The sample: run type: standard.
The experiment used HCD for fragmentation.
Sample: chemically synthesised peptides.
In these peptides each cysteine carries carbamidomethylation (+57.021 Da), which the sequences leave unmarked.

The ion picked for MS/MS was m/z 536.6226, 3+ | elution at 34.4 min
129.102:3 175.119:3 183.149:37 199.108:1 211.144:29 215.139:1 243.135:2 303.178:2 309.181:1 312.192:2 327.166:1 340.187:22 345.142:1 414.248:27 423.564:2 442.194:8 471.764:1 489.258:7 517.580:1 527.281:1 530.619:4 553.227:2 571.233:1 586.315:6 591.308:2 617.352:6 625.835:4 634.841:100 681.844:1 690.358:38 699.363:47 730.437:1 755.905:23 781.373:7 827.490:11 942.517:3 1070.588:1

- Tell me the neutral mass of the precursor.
  1606.846 Da, where the mass equals 3 times (m/z − 1.00728).

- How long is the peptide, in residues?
  It has 13 residues.

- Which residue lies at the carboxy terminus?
  It is arginine (R).

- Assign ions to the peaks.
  {"y1": 175.119, "a2": 183.149, "int. PT": 199.108, "b2": 211.144, "int. LE-28": 215.139, "int. LE": 243.135, "y2": 303.178, "y4^2+": 309.181, "a3": 312.192, "int. PTQ": 327.166, "b3": 340.187, "int. TQD": 345.142, "y6^2+": 414.248, "y10^3+": 423.564, "int. PTQD": 442.194, "y7^2+": 471.764, "y3": 489.258, "y8-17^2+": 527.281, "precursor-18^3+": 530.619, "y9^2+": 586.315, "y4": 617.352, "y10-18^2+": 625.835, "y10^2+": 634.841, "y11-18^2+": 690.358, "y11^2+": 699.363, "y5": 730.437, "y12^2+": 755.905, "b7": 781.373, "y6": 827.490, "y7": 942.517}

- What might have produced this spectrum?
  PLEPTQDPLKWQR
How sure: almost certain, 99%